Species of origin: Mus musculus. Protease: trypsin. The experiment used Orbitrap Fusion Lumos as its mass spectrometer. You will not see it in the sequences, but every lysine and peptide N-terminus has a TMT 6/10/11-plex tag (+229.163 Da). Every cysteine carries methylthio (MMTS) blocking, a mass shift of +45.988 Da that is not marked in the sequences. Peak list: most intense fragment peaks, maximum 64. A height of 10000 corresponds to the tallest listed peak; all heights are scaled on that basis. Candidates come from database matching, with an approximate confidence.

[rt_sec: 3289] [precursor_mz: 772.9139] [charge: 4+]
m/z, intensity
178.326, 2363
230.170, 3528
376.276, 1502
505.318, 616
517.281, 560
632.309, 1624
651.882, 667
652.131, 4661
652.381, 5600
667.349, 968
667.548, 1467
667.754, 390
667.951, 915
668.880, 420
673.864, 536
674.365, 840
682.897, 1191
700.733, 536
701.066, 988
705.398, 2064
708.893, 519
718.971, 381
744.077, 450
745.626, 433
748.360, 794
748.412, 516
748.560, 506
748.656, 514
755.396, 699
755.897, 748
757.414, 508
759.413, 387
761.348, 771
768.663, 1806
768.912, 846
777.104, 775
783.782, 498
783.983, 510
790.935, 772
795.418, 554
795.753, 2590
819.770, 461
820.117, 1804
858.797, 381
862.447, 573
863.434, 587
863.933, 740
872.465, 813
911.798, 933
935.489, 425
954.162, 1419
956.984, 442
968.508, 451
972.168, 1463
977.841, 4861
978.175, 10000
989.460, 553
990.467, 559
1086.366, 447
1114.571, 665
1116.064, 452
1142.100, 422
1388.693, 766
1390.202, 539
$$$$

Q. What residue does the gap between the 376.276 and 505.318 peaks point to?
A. Observed 129.042, residue mass 129.043, matched to glutamate (E).

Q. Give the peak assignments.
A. 376.28 -> y(1) +K, 505.32 -> y(2) +E, 705.40 -> y(4) +AQ(+0.98), 700.73 -> y(12)+++, 517.28 -> b(3) +GTE, 632.31 -> b(4) +D, 761.35 -> b(5) +E, 989.46 -> b(7) +VE, 673.86 -> b(8)++ +K, 755.40 -> b(9)++ +Y, 863.43 -> b(11)++ +SE, 795.42 -> b(15)+++, 768.66 -> prec-NH3++++, 230.17 -> intact tag, 674.37 -> b(8)++ 13C, 701.07 -> y(12)+++ 13C, 755.90 -> b(9)++ 13C, 768.91 -> prec-NH3++++ 13C, 863.93 -> b(11)++ 13C, 990.47 -> b(7) 13C

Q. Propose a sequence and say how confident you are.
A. GTEDEVEKYSESVKDAQ(+0.98)EK [high]

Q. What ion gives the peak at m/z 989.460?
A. You are looking at b(7) at m/z 989.460, which corresponds to the first 7 residues (GTEDEVE), charge 1+.

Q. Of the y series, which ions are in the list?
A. y1, y2, y4 and y12.

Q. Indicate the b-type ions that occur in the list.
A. b3, b4, b5, b7, b8, b9, b11 and b15.

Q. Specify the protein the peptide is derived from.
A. Tropomyosin beta chain (Tpm2, P58774), residues 52 to 70.